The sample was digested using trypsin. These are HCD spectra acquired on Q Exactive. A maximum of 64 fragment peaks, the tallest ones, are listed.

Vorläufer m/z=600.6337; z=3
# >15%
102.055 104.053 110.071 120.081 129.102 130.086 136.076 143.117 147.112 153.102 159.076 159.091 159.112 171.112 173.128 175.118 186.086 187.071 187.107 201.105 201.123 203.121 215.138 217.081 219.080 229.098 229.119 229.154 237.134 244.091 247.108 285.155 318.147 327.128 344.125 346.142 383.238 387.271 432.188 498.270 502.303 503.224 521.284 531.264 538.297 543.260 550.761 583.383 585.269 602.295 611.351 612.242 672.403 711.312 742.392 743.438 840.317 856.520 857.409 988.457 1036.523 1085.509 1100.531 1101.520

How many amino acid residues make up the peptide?
The peptide has 16 residues.

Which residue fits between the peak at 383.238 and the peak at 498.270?
Observed 115.032, residue mass 115.027, matched to aspartate (D).

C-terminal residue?
K, lysine.

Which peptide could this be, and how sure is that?
VAM(ox)VNAIPMN(deam)MLDHVK
Posterior probability: 0.99

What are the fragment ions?
immonium M = 104.053; immonium H = 110.071; y1-H2O+ = 129.102; y1-NH3+ = 130.086; a2+ = 143.117; y1+ = 147.112; b2-H2O+ = 153.102; b2+ = 171.112; internal NA = 186.086; internal PM-CO = 201.105; internal LD-CO = 201.123; internal AM(ox) = 219.080; internal PM = 229.098; internal LD = 229.119; y2-NH3+ = 229.154; internal HV = 237.134; internal M(ox)V = 247.108; internal VNA = 285.155; b3+ = 318.147; internal PMN(deam) = 344.125; y3+ = 383.238; internal AM(ox)VN = 432.188; y4+ = 498.270; b5+ = 531.264; b6-CH4SO+ = 538.297; y9++ = 543.260; b6-NH3+ = 585.269; b6+ = 602.295; y5+ = 611.351; y6+ = 742.392; y7+ = 857.409; y8+ = 988.457; y9+ = 1085.509

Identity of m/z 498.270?
The identity of the m/z 498.270 peak is y4+: the last 4 residues (DHVK), charge 1+.